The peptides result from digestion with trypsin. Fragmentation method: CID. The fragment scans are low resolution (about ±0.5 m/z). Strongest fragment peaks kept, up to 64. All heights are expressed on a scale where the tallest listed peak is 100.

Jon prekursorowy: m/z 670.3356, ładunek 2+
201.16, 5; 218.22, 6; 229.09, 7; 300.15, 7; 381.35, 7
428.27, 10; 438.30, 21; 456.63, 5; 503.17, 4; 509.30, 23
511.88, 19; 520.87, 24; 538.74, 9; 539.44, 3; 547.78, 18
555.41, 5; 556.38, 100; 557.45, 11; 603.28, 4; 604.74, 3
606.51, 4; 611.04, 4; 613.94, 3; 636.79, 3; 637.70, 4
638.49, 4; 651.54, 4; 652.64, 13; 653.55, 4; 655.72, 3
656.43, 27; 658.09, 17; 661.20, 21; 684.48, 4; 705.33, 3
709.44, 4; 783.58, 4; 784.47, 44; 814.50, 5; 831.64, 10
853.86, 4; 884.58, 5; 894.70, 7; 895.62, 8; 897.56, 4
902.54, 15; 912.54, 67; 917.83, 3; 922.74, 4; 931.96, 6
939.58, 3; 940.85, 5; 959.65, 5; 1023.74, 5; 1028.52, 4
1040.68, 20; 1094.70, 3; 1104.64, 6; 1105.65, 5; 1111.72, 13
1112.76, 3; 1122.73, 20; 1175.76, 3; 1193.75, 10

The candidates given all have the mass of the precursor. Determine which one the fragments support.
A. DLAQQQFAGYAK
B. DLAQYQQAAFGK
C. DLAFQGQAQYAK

Best fit: A
The b and y ion matches total 21 for A, 10 for B and 13 for C.

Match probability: 0.99
Matched peaks: {"y2": 218.22, "y3": 381.35, "y4": 438.30, "y5": 509.30, "y6": 656.43, "y7": 784.47, "y8": 912.54, "y9": 1040.68, "y9 2+": 520.87, "y10": 1111.72, "b2": 229.09, "b3": 300.15, "b4": 428.27, "b5": 556.38, "b6": 684.48, "b7": 831.64, "b8": 902.54, "b9": 959.65, "b10": 1122.73, "b11": 1193.75, "y8-NH3": 895.62, "b5-NH3": 539.44, "b7-NH3": 814.50, "b8-H2O": 884.58, "b10-H2O": 1104.64, "b11-H2O": 1175.76, "precursor-H2O 2+": 661.20, "b5 M+1": 557.45, "y10 M+1": 1112.76}